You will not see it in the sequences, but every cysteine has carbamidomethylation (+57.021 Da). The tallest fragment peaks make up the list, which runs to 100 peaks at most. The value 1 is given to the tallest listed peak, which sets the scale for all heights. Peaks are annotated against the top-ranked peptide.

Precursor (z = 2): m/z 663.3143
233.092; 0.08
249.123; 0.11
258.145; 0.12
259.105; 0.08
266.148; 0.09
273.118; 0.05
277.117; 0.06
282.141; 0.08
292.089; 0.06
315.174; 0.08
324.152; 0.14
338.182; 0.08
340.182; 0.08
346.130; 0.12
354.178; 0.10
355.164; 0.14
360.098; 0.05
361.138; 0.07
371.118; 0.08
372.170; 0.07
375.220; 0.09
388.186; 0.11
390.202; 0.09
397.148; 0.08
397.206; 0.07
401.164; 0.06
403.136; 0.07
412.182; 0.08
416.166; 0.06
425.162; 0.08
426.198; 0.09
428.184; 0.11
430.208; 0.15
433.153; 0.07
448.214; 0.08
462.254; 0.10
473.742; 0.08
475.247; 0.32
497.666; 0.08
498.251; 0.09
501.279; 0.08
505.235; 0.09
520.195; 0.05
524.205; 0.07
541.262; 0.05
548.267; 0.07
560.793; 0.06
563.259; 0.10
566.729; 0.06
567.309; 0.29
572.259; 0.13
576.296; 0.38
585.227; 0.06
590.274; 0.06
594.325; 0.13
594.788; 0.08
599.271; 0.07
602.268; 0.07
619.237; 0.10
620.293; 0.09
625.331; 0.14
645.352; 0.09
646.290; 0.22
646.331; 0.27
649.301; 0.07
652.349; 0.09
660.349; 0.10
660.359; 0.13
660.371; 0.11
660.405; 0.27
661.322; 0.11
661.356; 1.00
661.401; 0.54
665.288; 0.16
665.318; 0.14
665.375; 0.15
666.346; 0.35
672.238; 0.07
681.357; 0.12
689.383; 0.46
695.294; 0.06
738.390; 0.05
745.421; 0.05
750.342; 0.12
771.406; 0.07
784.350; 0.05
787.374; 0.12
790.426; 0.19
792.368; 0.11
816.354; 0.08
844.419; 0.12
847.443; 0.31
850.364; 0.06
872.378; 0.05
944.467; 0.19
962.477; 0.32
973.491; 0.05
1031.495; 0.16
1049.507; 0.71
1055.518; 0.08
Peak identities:
m/z 249.123: a2+
m/z 258.145: y2-NH3+
m/z 259.105: b2-H2O+
m/z 277.117: b2+
m/z 475.247: y4+
m/z 576.296: y5+
m/z 590.274: y11-NH3++
m/z 619.237: b6-H2O+
m/z 689.383: y6+
m/z 790.426: y7+
m/z 847.443: y8+
m/z 944.467: y9-H2O+
m/z 962.477: y9+
m/z 1031.495: y10-H2O+
m/z 1049.507: y10+
Candidates:
- EFSN(deam)GTLTAEQK	99%
Elemental formula: C56H88N14O23
Calculated monoisotopic mass: 1324.6147 Da
Mass error: -0.5 ppm
Share of listed intensity explained: 27%
Precursor neutral mass: 1324.614 Da

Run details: The biological material was derived from Arabidopsis thaliana. Peptides were generated by digestion with trypsin. Acquisition instrument: maXis.